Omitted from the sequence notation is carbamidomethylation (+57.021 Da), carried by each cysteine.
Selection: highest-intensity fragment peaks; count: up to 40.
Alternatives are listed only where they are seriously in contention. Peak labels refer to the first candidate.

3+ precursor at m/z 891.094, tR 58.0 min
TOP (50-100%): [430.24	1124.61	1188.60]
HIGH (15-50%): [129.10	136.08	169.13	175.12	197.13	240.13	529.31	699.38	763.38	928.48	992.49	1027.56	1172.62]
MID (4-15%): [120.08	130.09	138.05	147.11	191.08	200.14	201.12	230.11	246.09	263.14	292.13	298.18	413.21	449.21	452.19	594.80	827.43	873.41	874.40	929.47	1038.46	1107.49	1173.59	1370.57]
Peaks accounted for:
| m/z | ion |
|---|---|
| 136.08 | Y immonium |
| 169.13 | internal PV-28 |
| 175.12 | y1 |
| 197.13 | internal PV |
| 201.12 | internal LS |
| 230.11 | internal TQ |
| 240.13 | b2-18 |
| 246.09 | internal MN |
| 292.13 | internal YQ |
| 298.18 | internal PVT |
| 413.21 | y4-17 |
| 430.24 | y4 |
| 529.31 | y5 |
| 594.80 | y11^2+ |
| 699.38 | y7-64 |
| 763.38 | y7 |
| 827.43 | y8-64 |
| 873.41 | y8-18 |
| 874.40 | y8-17 |
| 928.48 | y9-64 |
| 992.49 | y9 |
| 1027.56 | y10-64 |
| 1038.46 | b9 |
| 1107.49 | y20^2+ |
| 1124.61 | y11-64 |
| 1188.60 | y11 |
| 1370.57 | b12 |
Sequences that fit:
* EKLSDSSYQSMNIPVTQSM(+15.99)VPSAR | 90%
Elemental formula: C111H183N31O41S2
Monoisotopic mass: 2670.2629 Da
Explained intensity: 79%
Precursor neutral mass: 2670.260 Da
Order taken from the database: E1-S4, D5-Q9, S10-N12, P14-V15, T16-Q17, S18-M19, P21-A23

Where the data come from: The protease used was trypsin. The instrument used was Q Exactive.